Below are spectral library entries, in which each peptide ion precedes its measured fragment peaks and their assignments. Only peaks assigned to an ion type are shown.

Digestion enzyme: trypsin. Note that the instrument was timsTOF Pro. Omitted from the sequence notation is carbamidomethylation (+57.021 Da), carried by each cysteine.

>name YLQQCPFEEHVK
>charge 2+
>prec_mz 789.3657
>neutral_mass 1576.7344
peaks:
249.157 : 13% a2,
257.122 : 7% internal QQ,
377.210 : 6% a3,
383.240 : 8% y3,
405.208 : 26% b3,
417.154 : 6% internal QQC,
512.281 : 14% y4,
515.251 : 6% b4-H2O,
533.263 : 12% b4,
587.268 : 6% y9²⁺,
640.270 : 7% internal PFEEH,
641.326 : 13% y5,
642.289 : 10% y10-H2O²⁺,
642.789 : 42% y10-NH3²⁺,
651.294 : 41% y10²⁺,
665.299 : 8% a5,
693.295 : 31% b5,
707.835 : 10% y11²⁺,
708.340 : 10% y11²⁺ isotope,
716.311 : 6% b11²⁺,
739.329 : 16% internal PFEEHV,
780.357 : 14% p-H2O²⁺,
780.857 : 24% p-NH3²⁺,
781.360 : 33% p-NH3²⁺ isotope,
885.438 : 100% y7,
1045.469 : 61% y8,
1156.497 : 14% y9-NH3,
1173.528 : 26% y9,
1301.583 : 14% y10
Conf.: 99%